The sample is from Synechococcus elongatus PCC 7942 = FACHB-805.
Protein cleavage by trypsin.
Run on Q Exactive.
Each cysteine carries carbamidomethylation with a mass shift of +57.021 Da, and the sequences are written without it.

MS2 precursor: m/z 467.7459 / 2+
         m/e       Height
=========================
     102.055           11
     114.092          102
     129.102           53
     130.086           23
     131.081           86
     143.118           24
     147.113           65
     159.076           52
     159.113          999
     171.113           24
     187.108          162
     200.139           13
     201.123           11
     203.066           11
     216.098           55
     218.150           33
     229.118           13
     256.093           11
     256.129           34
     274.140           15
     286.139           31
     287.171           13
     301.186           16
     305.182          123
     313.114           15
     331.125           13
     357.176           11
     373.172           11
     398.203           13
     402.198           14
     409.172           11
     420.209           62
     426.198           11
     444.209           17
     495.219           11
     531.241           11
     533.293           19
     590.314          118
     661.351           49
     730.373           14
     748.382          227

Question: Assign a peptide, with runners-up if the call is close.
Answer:
1) SVSAGLDSAK | 99%

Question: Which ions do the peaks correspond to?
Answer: 159.113 [a2+]; 748.382 [y8+]; 187.108 [b2+]; 305.182 [y3+]; 590.314 [y6+]; 131.081 [internal-SA-CO]; 147.113 [y1+]; 420.209 [y4+]; 216.098 [internal-SAG]; 129.102 [y1-H2O+]; 159.076 [internal-SA]; 661.351 [y7+]; 256.129 [b3-H2O+]; 218.150 [y2+]; 286.139 [internal-GLD]; 143.118 [internal-GL-CO]; 171.113 [internal-GL]; 130.086 [y1-NH3+]; 533.293 [y5+]; 274.140 [b3+]; 730.373 [y8-H2O+]; 402.198 [b5+]; 229.118 [internal-LD]; 200.139 [y2-H2O+]; 287.171 [y3-H2O+]; 203.066 [internal-DS]; 201.123 [y2-NH3+]; 373.172 [internal-GLDS]; 357.176 [internal-AGLD]